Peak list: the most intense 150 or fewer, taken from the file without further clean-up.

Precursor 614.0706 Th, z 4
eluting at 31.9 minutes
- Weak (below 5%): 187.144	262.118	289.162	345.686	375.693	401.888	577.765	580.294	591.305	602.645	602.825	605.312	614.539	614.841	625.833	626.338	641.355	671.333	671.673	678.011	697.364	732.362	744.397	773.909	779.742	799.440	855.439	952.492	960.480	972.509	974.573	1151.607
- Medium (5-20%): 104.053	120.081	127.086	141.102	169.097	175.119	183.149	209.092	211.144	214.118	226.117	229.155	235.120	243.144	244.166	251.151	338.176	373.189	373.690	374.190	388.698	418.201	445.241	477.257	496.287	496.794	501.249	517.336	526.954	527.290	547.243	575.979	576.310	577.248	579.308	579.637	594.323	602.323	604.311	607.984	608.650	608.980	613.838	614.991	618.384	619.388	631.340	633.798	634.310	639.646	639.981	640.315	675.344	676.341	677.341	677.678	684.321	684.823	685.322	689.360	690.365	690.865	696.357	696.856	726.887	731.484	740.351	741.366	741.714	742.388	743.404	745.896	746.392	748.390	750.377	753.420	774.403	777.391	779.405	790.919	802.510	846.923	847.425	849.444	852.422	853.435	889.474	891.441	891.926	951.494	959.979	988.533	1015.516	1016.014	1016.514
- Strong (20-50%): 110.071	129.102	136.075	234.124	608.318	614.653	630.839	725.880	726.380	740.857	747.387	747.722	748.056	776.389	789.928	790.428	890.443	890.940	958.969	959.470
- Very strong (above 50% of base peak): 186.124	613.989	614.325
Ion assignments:
ion	m/z
y1 +R	175.119
y8++	496.287
y10++ +PD	602.323
y10+++	401.888
y11++ +G	630.839
y12++ +M	696.357
y13++ +V	745.896
y15++ +SD	846.923
y16++ +S	890.443
y17++ +H	958.969
y17+++	639.646
y18++ +L	1015.516
y18+++	677.341
y20+++ +PI	747.387
b2 +NV	214.118
b7-NH3	744.397
a2	186.124
Imm-M	104.053
Imm-H	110.071
Imm-Y	136.075
y10++ isotope	602.825
y11++ isotope	631.340
y17+++ isotope	639.981
y17+++ 2nd isotope	640.315
y18+++ isotope	677.678
y18+++ 2nd isotope	678.011
y12++ isotope	696.856
y12++ 2nd isotope	697.364
y13++ isotope	746.392
y20+++ isotope	747.722
y20+++ 2nd isotope	748.056
y20+++ 3rd isotope	748.390
y15++ isotope	847.425
y16++ isotope	890.940
y16++ 2nd isotope	891.441
y17++ isotope	959.470
y17++ 2nd isotope	959.979
y17++ 3rd isotope	960.480
y18++ isotope	1016.014
y18++ 2nd isotope	1016.514
Likeliest peptide: NVPILHSSDVMGPDAEAYRILR
Chance of being right: 99%
Modifications: none; Molecular formula: C107H173N31O33S; Error: +0.0 ppm; Intensity explained: 34%; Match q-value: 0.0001; Protein: Capsular exopolysaccharide family (Amuc_1413, B2UKW3); Taxon: Akkermansia muciniphila; Measured neutral mass: 2452.253 Da
Probably mixed in: NFKAEVYVLTKEEGGR/3 at m/z 613.99, with b2 262.118, y3 289.162, y4 418.201, y5 547.243, y6 675.344, b6 689.360, y7 776.389, b7 852.422, y8 889.474, b8 951.494, y10 1151.607

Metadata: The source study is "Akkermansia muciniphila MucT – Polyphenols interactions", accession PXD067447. Sample species: Akkermansia muciniphila ATCC BAA-835. Sample details: strain: MucT (ATCC BAA-835); material: cells; medium: basal medium; treatment: vehicle control; time: 21 h. Protease used: trypsin. Which instrument and fragmentation? Orbitrap Exploris 480 and HCD.